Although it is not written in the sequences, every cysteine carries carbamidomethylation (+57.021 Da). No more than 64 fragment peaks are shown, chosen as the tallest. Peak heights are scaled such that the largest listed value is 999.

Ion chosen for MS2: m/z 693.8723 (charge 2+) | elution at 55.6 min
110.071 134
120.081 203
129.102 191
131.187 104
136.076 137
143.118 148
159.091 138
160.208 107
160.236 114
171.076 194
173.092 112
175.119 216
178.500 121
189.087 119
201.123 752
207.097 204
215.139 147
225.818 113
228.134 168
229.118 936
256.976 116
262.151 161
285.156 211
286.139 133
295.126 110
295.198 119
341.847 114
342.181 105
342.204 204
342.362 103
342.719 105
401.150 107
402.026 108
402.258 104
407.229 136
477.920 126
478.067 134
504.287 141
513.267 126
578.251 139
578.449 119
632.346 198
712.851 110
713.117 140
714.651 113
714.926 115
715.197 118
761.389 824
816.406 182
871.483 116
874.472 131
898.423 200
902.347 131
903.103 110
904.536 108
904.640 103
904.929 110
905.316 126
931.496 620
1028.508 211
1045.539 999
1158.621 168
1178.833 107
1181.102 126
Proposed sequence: DLINGIEQK[GG]SR
Probability correct: 0.99
Backbone bonds with an ion: 9 of 10
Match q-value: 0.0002
From protein: p-loop containing nucleoside triphosphate hydrolase protein (A0A0F7SIL6)
Protein positions: 120-130
Taxon: Phaffia rhodozyma
Neutral mass: 1385.730 Da
Residues the ladder does not order: D1-L2
Annotated peaks: 175.12 [y1]; 201.12 [a2]; 228.13 [internal IN]; 229.12 [b2]; 262.15 [y2]; 285.16 [internal ING]; 342.20 [b3]; 504.29 [y3]; 513.27 [b5]; 632.35 [y4]; 761.39 [y5]; 874.47 [y6]; 931.50 [y7]; 1028.51 [y8-NH3]; 1045.54 [y8]; 1158.62 [y9]

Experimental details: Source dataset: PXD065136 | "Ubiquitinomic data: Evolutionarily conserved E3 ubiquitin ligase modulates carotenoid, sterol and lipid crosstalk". The origin of the sample is Phaffia rhodozyma. Recorded for this sample: strain: CBS 6938; genotype: wild type; material: cells; time: 12 h culture; extract: K-ε-GG ubiquitin remnant peptide enrichment. The digesting enzyme was trypsin. Peptides were fragmented with HCD and the spectra were recorded on Q Exactive HF-X.